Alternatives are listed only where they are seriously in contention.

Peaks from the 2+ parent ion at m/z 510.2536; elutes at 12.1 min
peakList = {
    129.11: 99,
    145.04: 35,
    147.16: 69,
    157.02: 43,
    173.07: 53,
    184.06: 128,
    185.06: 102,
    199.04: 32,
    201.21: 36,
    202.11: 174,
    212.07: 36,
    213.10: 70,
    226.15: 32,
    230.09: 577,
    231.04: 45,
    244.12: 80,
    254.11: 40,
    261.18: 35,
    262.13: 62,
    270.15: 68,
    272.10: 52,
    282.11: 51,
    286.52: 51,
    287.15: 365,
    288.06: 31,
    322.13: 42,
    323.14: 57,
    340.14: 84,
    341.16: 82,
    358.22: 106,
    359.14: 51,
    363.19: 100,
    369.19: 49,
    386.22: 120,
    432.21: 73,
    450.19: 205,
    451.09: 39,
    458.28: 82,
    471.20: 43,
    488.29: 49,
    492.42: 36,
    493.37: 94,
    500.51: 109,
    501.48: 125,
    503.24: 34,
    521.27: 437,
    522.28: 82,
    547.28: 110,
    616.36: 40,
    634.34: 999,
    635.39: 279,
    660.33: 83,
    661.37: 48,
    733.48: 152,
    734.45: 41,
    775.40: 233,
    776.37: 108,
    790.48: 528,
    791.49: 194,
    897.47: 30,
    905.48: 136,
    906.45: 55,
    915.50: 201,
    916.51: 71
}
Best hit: NDGVLASTDK (very strong)
Chemical formula: C41H70N12O18; Calculated mass: 1018.4931 Da; Explained intensity: 70%; Bonds covered: 9 of 9; Protein: cellulase (Ccel_1060, B8I9G0); Order not fixed by the main ion series: none
Peaks accounted for:
y1-H2O	129.11
y1	147.16
a2	202.11
b2-H2O	212.07
b2-NH3	213.10
b2	230.09
y2-H2O	244.12
y5^2	261.18
y2	262.13
b3-NH3	270.15
b3	287.15
a4	358.22
y3	363.19
b4-NH3	369.19
b4	386.22
y4-H2O	432.21
y4	450.19
y4+i	451.09
precursor-H2O^2	501.48
y5-H2O	503.24
y5	521.27
y5+i	522.28
y6-H2O	616.36
y6	634.34
y6+i	635.39
y7	733.48
y7+i	734.45
y8	790.48
y8+i	791.49
y9	905.48
y9+i	906.45

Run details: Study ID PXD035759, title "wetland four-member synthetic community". Cell pellets lysed in SDS/DTT buffer at 60 °C, TCA/acetone precipitation, filter-aided sample preparation with Trypsin/LysC digestion; 2D-LC-MS/MS, label-free, on an Orbitrap instrument. Proteins were subjected to digestion with trypsin. Tandem mass spectra were obtained on LTQ Orbitrap Elite by means of HCD fragmentation. Fragment masses are of low resolution, good to about 0.5 m/z.